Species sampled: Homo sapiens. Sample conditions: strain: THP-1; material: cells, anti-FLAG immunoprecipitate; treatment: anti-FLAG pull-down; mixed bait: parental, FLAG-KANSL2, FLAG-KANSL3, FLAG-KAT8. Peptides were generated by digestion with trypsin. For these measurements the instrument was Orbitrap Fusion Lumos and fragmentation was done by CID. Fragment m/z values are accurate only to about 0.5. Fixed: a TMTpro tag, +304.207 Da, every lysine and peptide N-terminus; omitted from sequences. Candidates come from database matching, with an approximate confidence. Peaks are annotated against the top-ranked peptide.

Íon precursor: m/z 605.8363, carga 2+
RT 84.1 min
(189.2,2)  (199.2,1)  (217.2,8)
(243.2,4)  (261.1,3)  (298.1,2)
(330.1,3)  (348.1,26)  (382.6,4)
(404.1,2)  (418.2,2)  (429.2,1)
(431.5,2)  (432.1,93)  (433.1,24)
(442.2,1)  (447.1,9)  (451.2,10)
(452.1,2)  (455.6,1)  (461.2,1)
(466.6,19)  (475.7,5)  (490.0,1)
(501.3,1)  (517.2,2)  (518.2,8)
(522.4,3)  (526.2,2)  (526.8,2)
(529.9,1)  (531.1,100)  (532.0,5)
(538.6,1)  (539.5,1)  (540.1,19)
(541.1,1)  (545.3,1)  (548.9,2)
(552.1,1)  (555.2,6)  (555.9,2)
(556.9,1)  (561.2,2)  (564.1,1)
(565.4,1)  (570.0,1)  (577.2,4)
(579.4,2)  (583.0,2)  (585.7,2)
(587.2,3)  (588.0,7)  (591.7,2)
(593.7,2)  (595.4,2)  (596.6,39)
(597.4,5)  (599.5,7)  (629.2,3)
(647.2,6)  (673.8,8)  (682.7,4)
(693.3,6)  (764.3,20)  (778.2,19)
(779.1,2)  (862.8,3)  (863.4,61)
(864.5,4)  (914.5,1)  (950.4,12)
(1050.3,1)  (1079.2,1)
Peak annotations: 261.1 [y2]; 348.1 [y3]; 447.1 [y4]; 518.2 [y5]; 778.2 [y7]; 693.3 [b3]; 764.3 [b4]; 863.4 [b5]; 950.4 [b6]; 330.1 [y3-H2O]; 596.6 [p-H2O 2+]; 779.1 [y7 iso1]; 864.5 [b5 iso1]
Best hit: QPYAVSEL
Estimated probability: 99%
PTMs: only the fixed ones
Theoretical neutral mass: 1209.6566 Da
Explained intensity: 34%
Source protein: Large ribosomal subunit protein uL4 (RPL4, P36578)
Species: Homo sapiens
Neutral mass: 1209.658 Da
Residues whose order the peaks leave open: P2-Y3, E7-L8